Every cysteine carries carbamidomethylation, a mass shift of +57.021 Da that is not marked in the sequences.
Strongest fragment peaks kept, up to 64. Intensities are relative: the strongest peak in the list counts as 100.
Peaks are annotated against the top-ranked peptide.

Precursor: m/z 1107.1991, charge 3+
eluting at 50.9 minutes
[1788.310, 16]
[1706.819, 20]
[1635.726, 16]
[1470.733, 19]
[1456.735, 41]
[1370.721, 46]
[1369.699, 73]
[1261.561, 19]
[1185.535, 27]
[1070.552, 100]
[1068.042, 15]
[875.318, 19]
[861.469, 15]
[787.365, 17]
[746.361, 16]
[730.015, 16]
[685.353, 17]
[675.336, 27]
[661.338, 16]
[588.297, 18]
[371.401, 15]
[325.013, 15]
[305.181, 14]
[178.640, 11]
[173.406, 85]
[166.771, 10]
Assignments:
* 305.18 = y(3)
* 588.30 = y(6)
* 675.34 = y(7)
* 685.35 = y(15)++
* 746.36 = y(8)
* 787.37 = b(7)
* 1068.04 = y(22)++
* 1070.55 = y(12)
* 1185.54 = b(10)
* 1369.70 = y(15)
* 1456.74 = y(16)
* 1706.82 = y(18)
Proposed sequence: AMELDINPDWPIFASYSPTTPGGLASPAN(+0.98)GTK - highly likely, 85%
PTMs: deamidation on N29 | Chemical formula: C149H223N35O49S | Theoretical neutral mass: 3318.5755 Da | Protein: Phosphodiester glycosidase domain-containing protein (FEAC_25210, A0A0D8FS32) | Location: 323-354 | Taxon: Ferrimicrobium acidiphilum

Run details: This sample is of Ferrimicrobium acidiphilum DSM 19497 origin. Sample details: strain: DSM 19497; material: cells. Protease for the digest: trypsin. Fragmentation: HCD; instrument: Orbitrap Fusion.